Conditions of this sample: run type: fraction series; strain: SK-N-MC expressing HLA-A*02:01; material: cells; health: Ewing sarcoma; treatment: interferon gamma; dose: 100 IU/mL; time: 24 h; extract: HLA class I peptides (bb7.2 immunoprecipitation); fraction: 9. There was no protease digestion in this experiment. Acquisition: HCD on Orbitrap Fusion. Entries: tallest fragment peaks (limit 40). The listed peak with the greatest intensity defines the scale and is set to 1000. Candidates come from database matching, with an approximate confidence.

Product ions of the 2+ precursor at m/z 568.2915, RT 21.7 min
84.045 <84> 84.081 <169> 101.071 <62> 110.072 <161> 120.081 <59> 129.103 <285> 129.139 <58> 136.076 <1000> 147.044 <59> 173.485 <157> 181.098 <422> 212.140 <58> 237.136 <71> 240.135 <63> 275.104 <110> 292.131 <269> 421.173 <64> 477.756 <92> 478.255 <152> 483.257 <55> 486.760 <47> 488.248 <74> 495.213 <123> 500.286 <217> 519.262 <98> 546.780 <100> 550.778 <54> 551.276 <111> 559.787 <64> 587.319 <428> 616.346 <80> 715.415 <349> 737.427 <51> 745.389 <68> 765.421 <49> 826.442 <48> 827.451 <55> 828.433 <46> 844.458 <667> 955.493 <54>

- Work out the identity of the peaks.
  500.286 [y4]; 587.319 [y5 +S]; 715.415 [y6 +K]; 844.458 [y7 +E]; 486.760 [y8 2+ +Q]; 292.131 [b2 +YQ]; 421.173 [b3 +E]; 483.257 [y4-NH3]; 826.442 [y7-H2O]; 955.493 [y8-NH3]; 477.756 [y8-H2O 2+]; 275.104 [b2-NH3]; 559.787 [parent-NH3 2+]; 84.045 [Imm-E-H2O]; 84.081 [Imm-K-NH3]; 101.071 [Imm-Q]; 136.076 [Imm-Y]

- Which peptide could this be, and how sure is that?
  YQEKSPREV (0.99)

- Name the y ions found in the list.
  y4, y5, y6, y7 and y8.